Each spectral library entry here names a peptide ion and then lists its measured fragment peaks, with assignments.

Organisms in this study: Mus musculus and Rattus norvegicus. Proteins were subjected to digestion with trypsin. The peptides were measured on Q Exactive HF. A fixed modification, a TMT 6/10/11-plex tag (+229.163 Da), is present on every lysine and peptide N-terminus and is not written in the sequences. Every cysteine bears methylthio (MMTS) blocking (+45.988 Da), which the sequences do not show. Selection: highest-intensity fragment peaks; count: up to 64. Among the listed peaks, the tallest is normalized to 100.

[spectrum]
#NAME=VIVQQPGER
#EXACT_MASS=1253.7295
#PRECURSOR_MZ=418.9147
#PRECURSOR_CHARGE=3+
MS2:
110.071|57.0%
112.087|7.5% imm R-NH3
115.086|5.1%
116.070|9.5%
120.080|11.5%
149.022|13.4%
155.080|7.6% PG internal
158.091|15.4% y1-NH3
159.076|4.3% GE-CO internal
175.118|36.0% y1
181.096|5.0% y3 2+
187.070|4.5% GE internal
188.158|6.4%
208.107|4.7%
209.091|4.3%
226.117|4.0% QP internal
229.166|4.5%
229.620|8.8% y4 2+
230.169|100.0% tag ion
240.096|4.2%
248.164|4.5%
284.123|5.6% PGE internal
301.242|42.0% a1
301.675|4.5%
303.175|4.4%
326.144|5.9%
328.253|4.9%
329.236|81.1% b1
330.185|4.9%
331.215|4.4%
331.273|3.9%
344.154|4.1% y3-NH3
359.211|7.0%
361.181|13.8% y3
362.314|5.0%
372.729|6.4%
376.273|8.6%
386.257|10.2%
386.727|4.0%
393.208|6.3%
414.326|9.2% a2
423.253|4.2%
428.246|4.7%
437.250|8.1%
441.206|9.1% y4-NH3
442.320|92.1% b2
446.242|8.4%
452.171|17.1%
458.233|74.2% y4
463.764|8.3%
472.284|13.9%
476.773|4.3%
513.393|5.0% a3
523.317|4.2%
528.323|8.4%
541.388|49.3% b3
542.319|7.6%
558.415|6.4%
569.265|7.9% y5-NH3
586.290|6.1% y5
589.230|4.6%
669.446|17.6% b4
680.295|9.1%
697.322|4.3% y6-NH3
How sure: firm